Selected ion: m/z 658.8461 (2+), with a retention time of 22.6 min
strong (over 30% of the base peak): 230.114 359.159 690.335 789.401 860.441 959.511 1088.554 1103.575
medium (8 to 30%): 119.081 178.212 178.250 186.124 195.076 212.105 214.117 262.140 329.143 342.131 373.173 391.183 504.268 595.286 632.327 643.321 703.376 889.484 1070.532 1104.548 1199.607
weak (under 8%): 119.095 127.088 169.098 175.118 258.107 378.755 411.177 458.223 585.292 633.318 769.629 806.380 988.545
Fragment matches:
- 175.118: y1
- 186.124: a2
- 214.117: b2
- 329.143: b3
- 632.327: y5
- 703.376: y6
- 889.484: y8
- 988.545: y9
- 1103.575: y10
Best hit: NVDVSVAVQTER
Certainty: 0.99
PTMs: none; Calculated monoisotopic mass: 1315.6732 Da; Share of listed intensity explained: 15%; Bond coverage: 6 of 11; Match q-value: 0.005; Observed mass: 1315.678 Da; Order not fixed by the main ion series: N1-V2, S5-V6, V8-E11

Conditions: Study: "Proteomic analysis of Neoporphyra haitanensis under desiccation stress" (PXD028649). Organism: Pyropia haitanensis. Sample conditions: material: thalli; treatment: hydrated (control). Proteolysis was carried out with trypsin. The spectra come from Orbitrap Fusion Lumos, and fragmentation was by HCD.